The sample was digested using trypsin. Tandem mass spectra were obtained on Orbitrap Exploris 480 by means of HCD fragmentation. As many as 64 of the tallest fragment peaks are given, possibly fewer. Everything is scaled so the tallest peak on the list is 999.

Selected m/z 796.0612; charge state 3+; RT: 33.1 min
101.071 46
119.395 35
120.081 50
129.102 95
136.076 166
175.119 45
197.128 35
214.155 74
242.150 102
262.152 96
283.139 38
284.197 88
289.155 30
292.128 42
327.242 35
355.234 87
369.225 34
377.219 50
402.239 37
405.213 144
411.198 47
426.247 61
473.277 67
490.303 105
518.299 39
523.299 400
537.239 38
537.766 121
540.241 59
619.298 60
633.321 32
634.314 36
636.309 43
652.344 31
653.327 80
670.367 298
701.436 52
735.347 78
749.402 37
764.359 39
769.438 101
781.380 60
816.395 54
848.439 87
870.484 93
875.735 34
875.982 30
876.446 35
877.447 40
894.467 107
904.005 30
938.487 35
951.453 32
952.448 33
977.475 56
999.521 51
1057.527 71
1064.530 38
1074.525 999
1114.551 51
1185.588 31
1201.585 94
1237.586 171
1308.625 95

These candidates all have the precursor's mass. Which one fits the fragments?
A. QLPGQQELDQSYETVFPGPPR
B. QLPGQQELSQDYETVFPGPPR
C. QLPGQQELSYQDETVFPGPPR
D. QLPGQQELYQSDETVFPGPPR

Selected: D, QLPGQQELYQSDETVFPGPPR. Count of matched b and y ions: 13 for A, 13 for B, 14 for C and 17 for D.

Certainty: 99%
Peak assignments: 175.119 = y1, 369.225 = y3, 426.247 = y4, 523.299 = y5, 262.152 = y5++, 670.367 = y6, 769.438 = y7, 870.484 = y8, 999.521 = y9, 1114.551 = y10, 1201.585 = y11, 242.150 = b2, 652.344 = b6, 781.380 = b7, 894.467 = b8, 1057.527 = b9, 1185.588 = b10, 764.359 = b7-NH3, 876.446 = b8-H2O, 877.447 = b8-NH3, 101.071 = a1, 214.155 = a2, 283.139 = int. PGQ, 405.213 = int. LYQ, 411.198 = int. PGQQ, 540.241 = int. PGQQE, 653.327 = int. PGQQEL, 120.081 = imm(F), 136.076 = imm(Y)